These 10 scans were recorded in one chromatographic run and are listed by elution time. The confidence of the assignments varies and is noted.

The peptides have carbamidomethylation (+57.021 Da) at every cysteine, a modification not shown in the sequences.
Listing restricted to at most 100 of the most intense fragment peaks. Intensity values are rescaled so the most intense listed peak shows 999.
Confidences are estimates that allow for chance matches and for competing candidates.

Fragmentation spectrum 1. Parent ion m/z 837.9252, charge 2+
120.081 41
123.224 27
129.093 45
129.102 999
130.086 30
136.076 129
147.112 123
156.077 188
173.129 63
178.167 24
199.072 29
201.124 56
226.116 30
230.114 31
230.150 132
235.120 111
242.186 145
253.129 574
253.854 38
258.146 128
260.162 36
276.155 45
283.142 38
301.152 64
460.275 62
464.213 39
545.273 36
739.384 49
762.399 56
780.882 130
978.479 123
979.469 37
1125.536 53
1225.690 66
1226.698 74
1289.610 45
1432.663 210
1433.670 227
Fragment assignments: 147.112 (y1), 276.155 (y2), 460.275 (y4), 762.399 (y7), 978.479 (y9), 1125.536 (y10), 1432.663 (y13), 780.882 (y14 2+), 242.186 (b2), 129.102 (y1-H2O), 130.086 (y1-NH3), 258.146 (y2-H2O), 120.081 (imm F), 136.076 (imm Y), 1433.670 (y13 13C)
Assignment: LKGSYFTDSSQALEK isolated at M+1 - 99%
Intensity explained: 58% | Cleavages seen: 8 of 14 | Source protein: MACPF domain-containing protein (NEMVEDRAFT_v1g196264, A7RF42) | Protein positions: 528-542 | Organism: Nematostella vectensis | Residues whose order the peaks leave open: G3-Y5, T7-D8, S9-Q11, A12-L13

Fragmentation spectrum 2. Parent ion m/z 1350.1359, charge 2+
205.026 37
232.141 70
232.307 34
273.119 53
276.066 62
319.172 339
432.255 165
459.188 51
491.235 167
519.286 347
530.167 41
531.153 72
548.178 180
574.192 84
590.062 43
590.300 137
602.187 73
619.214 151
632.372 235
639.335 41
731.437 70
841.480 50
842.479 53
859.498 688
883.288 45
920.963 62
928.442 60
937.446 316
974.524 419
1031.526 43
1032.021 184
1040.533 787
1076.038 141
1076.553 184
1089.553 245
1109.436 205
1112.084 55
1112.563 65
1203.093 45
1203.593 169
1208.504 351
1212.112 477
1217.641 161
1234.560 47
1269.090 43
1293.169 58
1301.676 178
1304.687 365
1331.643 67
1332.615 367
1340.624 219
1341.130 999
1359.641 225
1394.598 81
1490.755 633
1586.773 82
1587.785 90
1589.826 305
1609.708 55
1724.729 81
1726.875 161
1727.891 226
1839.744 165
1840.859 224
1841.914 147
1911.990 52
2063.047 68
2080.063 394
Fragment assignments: 232.141 (y2), 319.172 (y3), 432.255 (y4), 519.286 (y5), 632.372 (y6), 731.437 (y7), 859.498 (y8), 974.524 (y9), 1089.553 (y10), 1217.641 (y11), 1304.687 (y12), 1490.755 (y13), 1589.826 (y14), 1726.875 (y15), 920.963 (y16 2+), 1911.990 (y17), 2080.063 (y19), 1040.533 (y19 2+), 1076.038 (y20 2+), 1212.112 (y23 2+), 276.066 (b2), 548.178 (b5), 619.214 (b6), 1109.436 (b11), 1208.504 (b12), 1394.598 (b13), 1609.708 (b15), 1724.729 (b16), 1839.744 (b17), 841.480 (y8-H2O), 842.479 (y8-NH3), 2063.047 (y19-NH3), 1031.526 (y19-H2O 2+), 1032.021 (y19-NH3 2+), 1203.093 (y23-H2O 2+), 1203.593 (y23-NH3 2+), 530.167 (b5-H2O), 531.153 (b5-NH3), 602.187 (b6-NH3), 1340.624 (prec-H2O 2+), 1341.130 (prec-NH3 2+), 273.119 (SNA internal), 491.235 (PAANH internal), 590.300 (PAANHV internal), 1727.891 (y15 13C)
Assignment: CDSNAAPAANHVWSKDDQVLSISGR isolated at M+1 - 99%
Intensity explained: 80% | Cleavages seen: 19 of 24 | Source protein: Neuroglian (NEMVEDRAFT_v1g240518, A7RT95) | Protein positions: 525-549 | Organism: Nematostella vectensis | Residues whose order the peaks leave open: C1-D2, S3-A5, P7-A8, G24-R25

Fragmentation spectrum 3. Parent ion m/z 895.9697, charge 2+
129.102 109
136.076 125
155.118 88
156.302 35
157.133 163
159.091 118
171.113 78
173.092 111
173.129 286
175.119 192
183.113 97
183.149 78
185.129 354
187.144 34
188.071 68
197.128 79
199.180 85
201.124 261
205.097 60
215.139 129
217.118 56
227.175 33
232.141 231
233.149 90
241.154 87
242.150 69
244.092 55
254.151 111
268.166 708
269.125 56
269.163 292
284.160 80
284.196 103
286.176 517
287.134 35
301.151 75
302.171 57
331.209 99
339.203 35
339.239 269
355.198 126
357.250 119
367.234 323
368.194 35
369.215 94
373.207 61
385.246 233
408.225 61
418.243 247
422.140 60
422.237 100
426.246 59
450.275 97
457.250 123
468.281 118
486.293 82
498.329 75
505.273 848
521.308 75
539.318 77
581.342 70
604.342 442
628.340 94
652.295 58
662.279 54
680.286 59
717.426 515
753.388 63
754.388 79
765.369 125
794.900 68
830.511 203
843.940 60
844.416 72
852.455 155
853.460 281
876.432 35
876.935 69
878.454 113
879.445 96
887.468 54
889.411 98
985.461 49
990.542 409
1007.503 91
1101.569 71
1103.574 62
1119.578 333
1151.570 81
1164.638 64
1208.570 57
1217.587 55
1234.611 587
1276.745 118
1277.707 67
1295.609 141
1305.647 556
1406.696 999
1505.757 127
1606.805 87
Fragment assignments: 175.119 (y1), 232.141 (y2), 331.209 (y3), 418.243 (y4), 505.273 (y5), 604.342 (y6), 717.426 (y7), 830.511 (y8), 990.542 (y9), 1119.578 (y10), 1234.611 (y11), 1305.647 (y12), 1406.696 (y13), 1505.757 (y14), 753.388 (y14 2+), 1606.805 (y15), 185.129 (b2), 286.176 (b3), 385.246 (b4), 486.293 (b5), 1101.569 (y10-H2O), 1217.587 (y11-NH3), 794.900 (y15-H2O 2+), 268.166 (b3-H2O), 367.234 (b4-H2O), 468.281 (b5-H2O), 539.318 (b6-H2O), 157.133 (a2), 357.250 (a4), 173.092 (AT internal), 173.129 (TV-CO internal), 183.113 (TV-H2O internal), 199.180 (IL-CO internal), 201.124 (TV internal), 227.175 (IL internal), 284.160 (TVT-H2O internal), 302.171 (TVT internal), 373.207 (ATVT internal)
Assignment: LATVTADECILVSSVGR - 99%
Intensity explained: 64% | Cleavages seen: 15 of 16 | Source protein: Uncharacterized protein (NEMVEDRAFT_v1g213955, A7SL33) | Protein positions: 140-156 | Organism: Nematostella vectensis | Residues whose order the peaks leave open: L1-A2

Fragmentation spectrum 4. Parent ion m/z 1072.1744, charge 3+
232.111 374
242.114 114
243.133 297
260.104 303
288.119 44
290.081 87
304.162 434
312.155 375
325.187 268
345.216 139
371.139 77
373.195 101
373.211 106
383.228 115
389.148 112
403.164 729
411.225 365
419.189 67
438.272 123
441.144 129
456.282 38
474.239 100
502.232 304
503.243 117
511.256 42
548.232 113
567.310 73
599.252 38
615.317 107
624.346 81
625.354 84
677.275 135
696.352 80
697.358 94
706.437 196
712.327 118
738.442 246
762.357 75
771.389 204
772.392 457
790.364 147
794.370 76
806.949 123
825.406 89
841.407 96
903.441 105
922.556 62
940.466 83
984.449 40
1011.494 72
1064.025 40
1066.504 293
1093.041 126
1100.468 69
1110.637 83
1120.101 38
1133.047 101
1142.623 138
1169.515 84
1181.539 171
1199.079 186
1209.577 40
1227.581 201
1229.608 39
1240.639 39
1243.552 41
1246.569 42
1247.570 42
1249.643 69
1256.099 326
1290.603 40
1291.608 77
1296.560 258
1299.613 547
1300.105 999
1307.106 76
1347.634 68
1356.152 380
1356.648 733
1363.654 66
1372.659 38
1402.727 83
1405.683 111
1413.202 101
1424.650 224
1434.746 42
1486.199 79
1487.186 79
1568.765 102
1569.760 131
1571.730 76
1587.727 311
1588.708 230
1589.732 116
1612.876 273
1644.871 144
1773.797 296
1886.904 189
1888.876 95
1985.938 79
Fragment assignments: 304.162 (y2), 419.189 (y3), 548.232 (y4), 677.275 (y5), 790.364 (y6), 903.441 (y7), 1066.504 (y8), 1181.539 (y9), 1296.560 (y10), 1424.650 (y11), 1587.727 (y12), 794.370 (y12 2+), 1773.797 (y13), 1886.904 (y14), 1985.938 (y15), 1093.041 (y17 2+), 1199.079 (y19 2+), 1256.099 (y21 2+), 1299.613 (y22 2+), 1356.152 (y23 2+), 1405.683 (y24 2+), 243.133 (b2), 403.164 (b3), 502.232 (b4), 615.317 (b5), 1227.581 (b12), 1247.570 (y21-NH3 2+), 1290.603 (y22-H2O 2+), 1347.634 (y23-NH3 2+), 1209.577 (b12-H2O), 474.239 (a4), 371.139 (ECV-H2O internal), 389.148 (ECV internal), 511.256 (PDAQV internal), 1300.105 (y22 2+ 13C), 1356.648 (y23 2+ 13C)
Assignment: LECVISGGPDAQVLWYKDDYLLEEDER isolated at M+2 - 99%
Intensity explained: 52% | Cleavages seen: 21 of 26 | Source protein: Ig-like domain-containing protein (NEMVEDRAFT_v1g80596, A7RGM0) | Protein positions: 91-117 | Organism: Nematostella vectensis | Residues whose order the peaks leave open: L1-E2, P9-D10, A11-Q12, E26-R27

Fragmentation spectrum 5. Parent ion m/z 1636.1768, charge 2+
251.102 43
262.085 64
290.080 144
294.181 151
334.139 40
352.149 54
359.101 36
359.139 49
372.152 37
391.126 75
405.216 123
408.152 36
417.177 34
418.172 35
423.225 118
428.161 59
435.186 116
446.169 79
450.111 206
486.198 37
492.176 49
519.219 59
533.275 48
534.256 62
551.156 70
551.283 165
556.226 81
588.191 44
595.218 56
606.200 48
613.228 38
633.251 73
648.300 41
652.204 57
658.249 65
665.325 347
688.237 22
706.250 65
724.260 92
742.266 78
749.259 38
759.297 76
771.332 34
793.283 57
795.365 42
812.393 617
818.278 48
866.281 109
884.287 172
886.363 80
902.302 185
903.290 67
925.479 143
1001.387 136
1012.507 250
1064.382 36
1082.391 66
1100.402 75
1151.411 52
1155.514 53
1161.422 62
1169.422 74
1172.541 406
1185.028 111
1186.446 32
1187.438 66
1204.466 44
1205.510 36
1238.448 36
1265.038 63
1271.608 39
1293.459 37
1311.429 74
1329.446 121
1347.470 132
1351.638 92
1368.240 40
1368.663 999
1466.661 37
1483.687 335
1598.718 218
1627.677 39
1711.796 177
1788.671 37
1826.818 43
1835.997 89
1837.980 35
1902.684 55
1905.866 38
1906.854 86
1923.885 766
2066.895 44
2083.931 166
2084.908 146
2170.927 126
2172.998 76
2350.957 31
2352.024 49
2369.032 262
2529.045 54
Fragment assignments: 294.181 (y2), 423.225 (y3), 551.283 (y4), 665.325 (y5), 812.393 (y6), 925.479 (y7), 1012.507 (y8), 1172.541 (y9), 1271.608 (y10), 1368.663 (y11), 1483.687 (y12), 1598.718 (y13), 1711.796 (y14), 1826.818 (y15), 1923.885 (y16), 2083.931 (y17), 2170.927 (y18), 2369.032 (y20), 1185.028 (y20 2+), 2529.045 (y21), 1265.038 (y21 2+), 251.102 (b2), 352.149 (b3), 613.228 (b5), 742.266 (b6), 902.302 (b7), 1100.402 (b9), 1187.438 (b10), 1347.470 (b11), 1902.684 (b16), 405.216 (y3-H2O), 533.275 (y4-H2O), 534.256 (y4-NH3), 648.300 (y5-NH3), 795.365 (y6-NH3), 1155.514 (y9-NH3), 1351.638 (y11-NH3), 1466.661 (y12-NH3), 1905.866 (y16-H2O), 1906.854 (y16-NH3), 2066.895 (y17-NH3), 2352.024 (y20-NH3), 334.139 (b3-H2O), 435.186 (b4-H2O), 595.218 (b5-H2O), 724.260 (b6-H2O), 884.287 (b7-H2O), 1082.391 (b9-H2O), 1169.422 (b10-H2O), 1329.446 (b11-H2O), 262.085 (TC internal), 290.080 (CE internal), 359.139 (CPT internal), 372.152 (NQE internal), 391.126 (TCE internal), 446.169 (CPTS internal), 450.111 (CEC internal), 486.198 (CPDL internal), 492.176 (TTCE internal), 519.219 (FNQE internal), 551.156 (TCEC internal), 556.226 (PDLDD internal), 658.249 (PTSCPD internal)
Assignment: SYTTCECPTSCPDLDDPVCSIFNQEFK isolated at M+1 - 99%
Intensity explained: 81% | Cleavages seen: 22 of 26 | Source protein: Kazal-like domain-containing protein (NEMVEDRAFT_v1g215469, A7SPL6) | Protein positions: 48-74 | Organism: Nematostella vectensis | Residues whose order the peaks leave open: S1-Y2, T4-C5, P8-T9, F26-K27

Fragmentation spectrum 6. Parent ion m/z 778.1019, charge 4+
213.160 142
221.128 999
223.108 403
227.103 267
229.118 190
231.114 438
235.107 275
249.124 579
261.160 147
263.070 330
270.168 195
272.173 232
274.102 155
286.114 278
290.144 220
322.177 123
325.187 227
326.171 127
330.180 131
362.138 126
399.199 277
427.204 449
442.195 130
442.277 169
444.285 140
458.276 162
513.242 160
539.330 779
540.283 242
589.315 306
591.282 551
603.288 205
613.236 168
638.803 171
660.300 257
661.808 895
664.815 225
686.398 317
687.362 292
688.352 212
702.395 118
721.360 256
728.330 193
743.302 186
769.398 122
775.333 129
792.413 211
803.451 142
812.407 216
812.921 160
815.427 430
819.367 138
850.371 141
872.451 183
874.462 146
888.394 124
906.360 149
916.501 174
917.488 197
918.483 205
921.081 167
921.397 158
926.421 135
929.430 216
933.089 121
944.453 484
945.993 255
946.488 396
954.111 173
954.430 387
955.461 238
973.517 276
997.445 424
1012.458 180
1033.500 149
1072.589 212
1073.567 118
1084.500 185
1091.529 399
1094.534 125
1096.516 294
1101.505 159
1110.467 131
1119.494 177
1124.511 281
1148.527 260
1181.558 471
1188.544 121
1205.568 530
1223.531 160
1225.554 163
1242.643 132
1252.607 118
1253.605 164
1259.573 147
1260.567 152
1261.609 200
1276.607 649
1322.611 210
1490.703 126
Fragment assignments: 290.144 (y2), 427.204 (y3), 540.283 (y4), 687.362 (y5), 815.427 (y6), 944.453 (y7), 1091.529 (y8), 1205.568 (y9), 603.288 (y9 2+), 1276.607 (y10), 638.803 (y10 2+), 688.352 (y11 2+), 1490.703 (y12), 819.367 (y13 2+), 1124.511 (y19 2+), 921.081 (y23 3+), 954.111 (y24 3+), 249.124 (b2), 399.199 (y6-H2O 2+), 1188.544 (y9-NH3), 1259.573 (y10-NH3), 231.114 (b2-H2O), 330.180 (b3-H2O), 221.128 (a2), 326.171 (PVE internal), 362.138 (M[Oxidation]DV internal), 513.242 (FLHD internal), 1260.567 (y10-NH3 13C)
Assignment: FTVDCTHPVEDGIM[Oxidation]DVANFEQFLHDR isolated at M+1 - 95%
Intensity explained: 34% | Cleavages seen: 15 of 25 | Source protein: Large ribosomal subunit protein eL22 (NEMVEDRAFT_v1g124889, A7SNH4) | Protein positions: 9-34 | Organism: Nematostella vectensis | Residues whose order the peaks leave open: F1-T2, D4-H7, P8-I13, D25-R26

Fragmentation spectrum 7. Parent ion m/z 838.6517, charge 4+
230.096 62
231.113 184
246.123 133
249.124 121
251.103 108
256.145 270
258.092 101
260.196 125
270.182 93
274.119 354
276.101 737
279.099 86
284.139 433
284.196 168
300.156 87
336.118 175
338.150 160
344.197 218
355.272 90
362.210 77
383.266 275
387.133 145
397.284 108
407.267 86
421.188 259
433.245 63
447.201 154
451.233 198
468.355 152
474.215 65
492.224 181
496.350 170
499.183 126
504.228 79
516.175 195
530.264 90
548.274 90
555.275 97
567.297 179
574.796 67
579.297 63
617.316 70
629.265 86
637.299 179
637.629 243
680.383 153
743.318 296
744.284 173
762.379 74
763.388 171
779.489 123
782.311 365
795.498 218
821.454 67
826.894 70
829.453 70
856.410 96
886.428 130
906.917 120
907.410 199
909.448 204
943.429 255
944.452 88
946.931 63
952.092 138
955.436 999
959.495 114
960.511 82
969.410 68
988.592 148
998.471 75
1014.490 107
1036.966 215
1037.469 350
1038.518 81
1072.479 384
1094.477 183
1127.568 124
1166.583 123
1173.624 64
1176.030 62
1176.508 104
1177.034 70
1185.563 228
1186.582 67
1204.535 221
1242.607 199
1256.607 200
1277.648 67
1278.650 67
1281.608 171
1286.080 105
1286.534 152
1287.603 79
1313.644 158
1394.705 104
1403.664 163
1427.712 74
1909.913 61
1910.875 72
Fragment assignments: 260.196 (y2), 407.267 (y3), 567.297 (y4), 680.383 (y5), 909.448 (y7), 1166.583 (y9), 1281.608 (y10), 1394.705 (y11), 762.379 (y12 2+), 826.894 (y13 2+), 906.917 (y14 2+), 955.436 (y15 2+), 637.299 (y15 3+), 1036.966 (y16 2+), 1094.477 (y17 2+), 1176.030 (y18 2+), 1204.535 (y19 2+), 1286.080 (y20 2+), 952.092 (y22 3+), 383.266 (b4), 496.350 (b5), 779.489 (b7), 1277.648 (b11), 574.796 (y9-H2O 2+), 946.931 (y15-NH3 2+), 355.272 (a4), 468.355 (a5), 270.182 (VLG internal), 284.196 (LGL internal), 336.118 (GYD internal), 387.133 (PCE internal), 447.201 (PWY internal), 499.183 (YGYD internal), 504.228 (PWYG internal), 516.175 (PCEE internal), 629.265 (PCEEI internal), 744.284 (PCEEID internal), 782.311 (PWYGYD internal), 637.629 (y15 3+ 13C), 1037.469 (y16 2+ 13C), 1278.650 (b11 13C)
Assignment: LVLGLPWYGYDYPCEEIDEKNDICFIK isolated at M+2 - 99%
Intensity explained: 44% | Cleavages seen: 19 of 26 | Source protein: GH18 domain-containing protein (NEMVEDRAFT_v1g171613, A7SKK4) | Protein positions: 240-266 | Organism: Nematostella vectensis | Residues whose order the peaks leave open: L1-G4, P6-W7, E19-K20, N21-D22, I26-K27

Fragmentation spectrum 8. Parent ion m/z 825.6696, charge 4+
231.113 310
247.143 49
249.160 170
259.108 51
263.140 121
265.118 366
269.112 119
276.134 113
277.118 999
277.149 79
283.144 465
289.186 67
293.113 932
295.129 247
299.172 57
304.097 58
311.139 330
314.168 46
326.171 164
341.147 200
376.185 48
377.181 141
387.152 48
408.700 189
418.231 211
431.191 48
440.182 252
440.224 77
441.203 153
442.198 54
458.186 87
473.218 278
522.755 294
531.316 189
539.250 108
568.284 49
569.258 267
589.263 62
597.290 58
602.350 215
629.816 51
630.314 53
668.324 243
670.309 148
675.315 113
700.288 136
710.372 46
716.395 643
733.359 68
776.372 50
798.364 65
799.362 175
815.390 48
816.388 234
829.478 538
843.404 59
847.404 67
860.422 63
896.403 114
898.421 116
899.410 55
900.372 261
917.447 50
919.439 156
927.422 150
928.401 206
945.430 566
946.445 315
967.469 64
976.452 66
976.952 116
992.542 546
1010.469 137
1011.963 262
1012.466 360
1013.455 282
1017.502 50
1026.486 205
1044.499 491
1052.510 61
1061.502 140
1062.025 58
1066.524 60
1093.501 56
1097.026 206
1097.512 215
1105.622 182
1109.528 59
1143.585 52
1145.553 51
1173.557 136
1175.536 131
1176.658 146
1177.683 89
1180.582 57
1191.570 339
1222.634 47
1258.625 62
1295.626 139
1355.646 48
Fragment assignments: 289.186 (y3), 418.231 (y4), 531.316 (y5), 602.350 (y6), 716.395 (y7), 829.478 (y8), 992.542 (y9), 1105.622 (y10), 1176.658 (y11), 304.097 (b3), 900.372 (b9), 1013.455 (b10), 976.452 (b18 2+), 1011.963 (b19 2+), 1061.502 (b20 2+), 1097.026 (b21 2+), 1052.510 (b20-H2O 2+), 299.172 (QAV internal), 326.171 (DPL internal), 387.152 (DDGV internal), 597.290 (PLDDGV internal), 976.952 (b18 2+ 13C), 1012.466 (b19 2+ 13C)
Assignment: MGDPLDDGVIYGPLHNEQAVAIYLNAIEAAK isolated at M+2 - 90%
Intensity explained: 28% | Cleavages seen: 14 of 30 | Residues whose order the peaks leave open: M1-D3, P4-V9, Y11-Q18, A29-K31

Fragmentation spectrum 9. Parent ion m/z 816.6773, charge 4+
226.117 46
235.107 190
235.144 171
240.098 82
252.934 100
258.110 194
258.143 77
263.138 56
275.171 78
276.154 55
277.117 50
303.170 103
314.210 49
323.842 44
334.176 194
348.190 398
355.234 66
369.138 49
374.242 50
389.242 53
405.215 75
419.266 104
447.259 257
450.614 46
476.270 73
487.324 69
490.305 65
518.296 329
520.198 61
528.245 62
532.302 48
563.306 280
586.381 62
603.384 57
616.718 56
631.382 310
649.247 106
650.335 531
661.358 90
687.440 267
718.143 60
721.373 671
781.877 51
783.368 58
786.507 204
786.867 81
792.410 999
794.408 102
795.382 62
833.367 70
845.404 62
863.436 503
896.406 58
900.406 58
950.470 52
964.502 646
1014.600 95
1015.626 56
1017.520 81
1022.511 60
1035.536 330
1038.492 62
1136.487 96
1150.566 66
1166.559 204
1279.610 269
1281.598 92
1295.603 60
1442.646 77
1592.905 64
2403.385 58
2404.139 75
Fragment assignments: 275.171 (y3), 374.242 (y4), 487.324 (y5), 586.381 (y6), 687.440 (y7), 786.507 (y8), 1014.600 (y10), 1442.646 (b13), 258.143 (y3-NH3), 786.867 (b14-NH3 2+), 1279.610 (b23-NH3 2+)
Assignment: VNLIGEHTDYNEGFVFPMALDLVTVIVGAK isolated at M+2 - 80%; VN[Deamidated]LIGEHTDYNEGFVFPMALDLVTVIVGAK isolated at M+1 - 5%; something unlisted - 15%
A deamidated peptide is hard to tell from a heavier isotope of the unmodified one.
Source protein: Galactokinase (NEMVEDRAFT_v1g124869, A7SNG6) | Protein positions: 31-60 | Organism: Nematostella vectensis

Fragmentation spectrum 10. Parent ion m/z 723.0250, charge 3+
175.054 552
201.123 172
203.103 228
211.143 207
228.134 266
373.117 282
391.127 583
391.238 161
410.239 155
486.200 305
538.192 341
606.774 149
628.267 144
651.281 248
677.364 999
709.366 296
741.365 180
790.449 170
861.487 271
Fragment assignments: 391.238 (y3), 677.364 (y7), 790.449 (y8), 861.487 (y9), 709.366 (y14 2+), 175.054 (b1), 391.127 (b3), 538.192 (b4), 651.281 (b5), 373.117 (b3-H2O), 201.123 (SL internal), 211.143 (PL internal), 486.200 (PLCD internal)
Assignment: [Carbamyl]-MTDFLVPLCDAAIGAASLMK - 40%; something unlisted - 60%

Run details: Sample origin: Nematostella vectensis. The study compares proteomes, especially toxin abundances, across life stages of the sea anemone Nematostella vectensis. Unfertilized eggs (4 replicates) were re-run separately from other stages to avoid carry-over of abundant adult toxins, and one adult female sample was re-run for comparability with the earlier dataset. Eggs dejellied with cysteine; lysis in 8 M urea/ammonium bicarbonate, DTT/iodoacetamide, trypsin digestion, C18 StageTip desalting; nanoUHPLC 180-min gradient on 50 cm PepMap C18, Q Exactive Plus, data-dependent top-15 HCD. Cleavage enzyme: trypsin. Fragmentation: HCD.